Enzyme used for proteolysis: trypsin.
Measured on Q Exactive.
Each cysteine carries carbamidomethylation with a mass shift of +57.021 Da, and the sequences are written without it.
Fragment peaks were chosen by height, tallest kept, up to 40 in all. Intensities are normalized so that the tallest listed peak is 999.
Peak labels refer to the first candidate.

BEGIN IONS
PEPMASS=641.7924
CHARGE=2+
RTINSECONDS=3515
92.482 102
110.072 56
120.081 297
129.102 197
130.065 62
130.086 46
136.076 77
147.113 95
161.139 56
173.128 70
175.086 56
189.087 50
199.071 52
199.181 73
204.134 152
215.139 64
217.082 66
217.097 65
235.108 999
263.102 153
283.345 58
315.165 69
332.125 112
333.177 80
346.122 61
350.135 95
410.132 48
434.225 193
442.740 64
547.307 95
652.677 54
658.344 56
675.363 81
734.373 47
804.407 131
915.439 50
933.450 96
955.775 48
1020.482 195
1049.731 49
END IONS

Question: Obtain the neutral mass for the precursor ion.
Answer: 1281.570 Da, calculated as (m/z − 1.00728) × 2.

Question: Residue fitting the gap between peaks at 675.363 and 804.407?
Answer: The two peaks differ by 129.044; this matches glutamate (E), residue mass 129.043.

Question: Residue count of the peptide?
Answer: 11 residues long.

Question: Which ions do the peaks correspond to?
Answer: 147.11 [y1]; 204.13 [y2]; 333.18 [y3]; 434.23 [y4]; 547.31 [y5]; 675.36 [y6]; 804.41 [y7]; 933.45 [y8]; 1020.48 [y9]; 263.10 [b2]; 350.14 [b3]; 129.10 [y1-18]; 130.09 [y1-17]; 315.17 [y3-18]; 658.34 [y6-17]; 915.44 [y8-18]; 332.13 [b3-18]; 235.11 [a2]; 189.09 [internal SE-28]; 199.07 [internal SE-18]; 215.14 [internal LT]; 217.08 [internal SE]; 346.12 [internal SEE]; 120.08 [immonium F]

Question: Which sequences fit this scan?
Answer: DFSEEQLTEGK (secure, 99%)

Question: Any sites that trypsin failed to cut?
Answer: It has none.

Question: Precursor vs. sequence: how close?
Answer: m/z calculated: 641.7935. Resulting error: -1.7 ppm.

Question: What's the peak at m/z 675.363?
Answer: m/z 675.363, ion y6, the last 6 residues (QLTEGK), charge 1+.